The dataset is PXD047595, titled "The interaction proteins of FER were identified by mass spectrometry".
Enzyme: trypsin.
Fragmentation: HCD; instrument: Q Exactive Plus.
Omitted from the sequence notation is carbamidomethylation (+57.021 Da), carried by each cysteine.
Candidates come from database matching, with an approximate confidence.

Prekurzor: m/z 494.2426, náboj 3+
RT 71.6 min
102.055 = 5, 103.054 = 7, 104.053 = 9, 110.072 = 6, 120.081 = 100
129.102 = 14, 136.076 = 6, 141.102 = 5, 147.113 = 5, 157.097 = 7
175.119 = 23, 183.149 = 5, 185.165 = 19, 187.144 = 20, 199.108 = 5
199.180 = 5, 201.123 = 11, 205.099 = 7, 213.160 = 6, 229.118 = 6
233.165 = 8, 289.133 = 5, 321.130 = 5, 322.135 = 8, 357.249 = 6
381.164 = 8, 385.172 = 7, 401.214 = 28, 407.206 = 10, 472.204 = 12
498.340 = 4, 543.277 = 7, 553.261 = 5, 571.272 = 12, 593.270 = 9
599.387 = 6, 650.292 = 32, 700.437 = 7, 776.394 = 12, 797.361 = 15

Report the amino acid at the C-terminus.
Arginine (R)

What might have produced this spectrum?
SPTGEVIFGGETMR [0.99]

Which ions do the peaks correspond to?
120.081 -> imm F, 650.292 -> y6, 175.119 -> y1, 185.165 -> int(VI-CO), 797.361 -> y7, 472.204 -> b5, 571.272 -> b6, 201.123 -> int(EV-CO), 407.206 -> y3, 593.270 -> y5, 104.053 -> imm M, 157.097 -> a2, 543.277 -> a6, 205.099 -> int(FG), 385.172 -> int(PTGE), 229.118 -> int(EV), 213.160 -> int(VI), 102.055 -> imm E, 553.261 -> b6-H2O, 199.108 -> int(PT), 289.133 -> y2-NH3

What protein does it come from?
Photosystem II CP43 reaction center protein (psbC, P56778), residues 344 to 357.

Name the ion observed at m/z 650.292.
Peak m/z 650.292 -> y6: the last 6 residues (GGETMR), charge 1+.